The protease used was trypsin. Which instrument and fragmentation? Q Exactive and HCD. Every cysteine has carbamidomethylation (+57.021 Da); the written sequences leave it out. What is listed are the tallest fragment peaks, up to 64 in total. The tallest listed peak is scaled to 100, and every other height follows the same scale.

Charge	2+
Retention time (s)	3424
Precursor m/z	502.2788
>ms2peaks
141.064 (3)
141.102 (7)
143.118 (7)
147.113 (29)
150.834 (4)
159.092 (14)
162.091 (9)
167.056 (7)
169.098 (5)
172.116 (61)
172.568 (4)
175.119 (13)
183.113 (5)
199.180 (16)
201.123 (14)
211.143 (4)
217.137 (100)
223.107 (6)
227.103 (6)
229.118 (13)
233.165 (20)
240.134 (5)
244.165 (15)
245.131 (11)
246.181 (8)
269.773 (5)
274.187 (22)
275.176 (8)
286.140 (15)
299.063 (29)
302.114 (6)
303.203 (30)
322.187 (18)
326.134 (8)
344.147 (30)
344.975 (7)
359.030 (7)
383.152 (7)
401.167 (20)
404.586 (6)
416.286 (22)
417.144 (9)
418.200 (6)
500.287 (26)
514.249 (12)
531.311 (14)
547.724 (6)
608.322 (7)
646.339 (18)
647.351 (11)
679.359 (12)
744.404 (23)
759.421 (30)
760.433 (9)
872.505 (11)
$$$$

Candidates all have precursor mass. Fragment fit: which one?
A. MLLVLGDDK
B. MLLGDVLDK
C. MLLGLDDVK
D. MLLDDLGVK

Answer: D
b and y ions matched to peaks: 5 for A, 5 for B, 6 for C and 9 for D.

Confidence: near certain, 99%
Annotated peaks: [(217.14, "a2"), (344.15, "int. LDD"), (759.42, "y7"), (303.20, "y3"), (147.11, "y1"), (416.29, "y4"), (401.17, "int. DDLG"), (646.34, "y6"), (286.14, "int. DLG"), (531.31, "y5"), (872.51, "y8"), (245.13, "b2"), (246.18, "y2")]